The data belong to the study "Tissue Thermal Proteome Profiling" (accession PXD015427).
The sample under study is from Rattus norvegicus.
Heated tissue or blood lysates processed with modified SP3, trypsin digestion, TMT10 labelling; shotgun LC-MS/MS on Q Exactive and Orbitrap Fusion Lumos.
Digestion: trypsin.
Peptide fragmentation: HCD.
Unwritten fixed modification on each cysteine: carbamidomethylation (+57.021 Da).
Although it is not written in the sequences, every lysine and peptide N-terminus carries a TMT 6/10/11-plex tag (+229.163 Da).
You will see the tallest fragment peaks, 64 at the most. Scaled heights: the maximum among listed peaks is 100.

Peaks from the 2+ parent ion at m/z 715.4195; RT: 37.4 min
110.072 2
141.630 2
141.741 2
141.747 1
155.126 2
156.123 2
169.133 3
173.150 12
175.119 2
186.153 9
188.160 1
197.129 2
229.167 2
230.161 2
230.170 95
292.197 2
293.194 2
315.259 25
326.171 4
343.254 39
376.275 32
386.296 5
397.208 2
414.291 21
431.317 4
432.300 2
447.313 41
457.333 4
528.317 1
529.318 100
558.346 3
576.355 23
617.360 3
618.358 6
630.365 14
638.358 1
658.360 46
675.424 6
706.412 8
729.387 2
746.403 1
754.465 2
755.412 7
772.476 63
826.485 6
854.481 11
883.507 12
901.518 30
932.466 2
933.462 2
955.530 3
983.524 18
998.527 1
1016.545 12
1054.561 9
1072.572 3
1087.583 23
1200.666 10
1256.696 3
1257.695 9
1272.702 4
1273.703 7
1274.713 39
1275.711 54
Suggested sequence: LADEPVEAK [99%]
Modifications: only the fixed ones
Monoisotopic mass: 1428.8230 Da
Share of listed intensity explained: 77%
Backbone bonds with an ion: 8 of 8
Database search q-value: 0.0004
Protein match: Ribonuclease H2 subunit B (Rnaseh2b, Q5XI96)
Protein positions: 247-255
Organism: Rattus norvegicus
Neutral mass: 1428.824 Da
Residues the ladder does not order: none
Fragment matches:
169.13 int. PV-CO
197.13 int. PV
230.17 whole tag
315.26 a1
326.17 int. EPV
343.25 b1
376.28 y1
386.30 a2
397.21 int. PVEA
414.29 b2
447.31 y2
529.32 b3
558.35 y3-H2O
576.36 y3
630.37 a4
658.36 b4
675.42 y4
706.41 precursor-H2O++
754.47 y5-H2O
755.41 b5
772.48 y5
826.49 a6
854.48 b6
883.51 y6-H2O
901.52 y6
955.53 a7
983.52 b7
998.53 y7-H2O
1016.55 y7
1054.56 b8
1087.58 y8